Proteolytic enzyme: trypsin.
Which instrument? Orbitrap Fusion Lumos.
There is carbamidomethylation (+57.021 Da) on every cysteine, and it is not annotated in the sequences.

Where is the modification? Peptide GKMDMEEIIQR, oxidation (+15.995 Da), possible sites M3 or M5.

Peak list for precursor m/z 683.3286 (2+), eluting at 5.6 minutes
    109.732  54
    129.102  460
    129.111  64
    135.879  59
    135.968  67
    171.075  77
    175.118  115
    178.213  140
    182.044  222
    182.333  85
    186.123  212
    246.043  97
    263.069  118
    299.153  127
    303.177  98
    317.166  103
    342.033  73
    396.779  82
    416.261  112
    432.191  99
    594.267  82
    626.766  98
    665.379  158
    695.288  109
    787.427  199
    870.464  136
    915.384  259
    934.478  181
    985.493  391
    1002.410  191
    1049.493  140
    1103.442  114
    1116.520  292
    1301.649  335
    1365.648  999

Agreement with b3 at 317.166, y7 at 934.478 and y8 at 1049.493 is found for M5 but not for M3. With the modification at M5, the peptide reads GKMDM[Oxidation]EEIIQR.

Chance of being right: 99%
Marked peaks: 175.118 (y1), 186.123 (b2), 299.153 (b3-H2O), 303.177 (y2), 317.166 (b3), 416.261 (y3), 432.191 (b4), 787.427 (y6), 870.464 (y7-CH4SO), 934.478 (y7), 985.493 (y8-CH4SO), 1049.493 (y8), 1365.648 (p)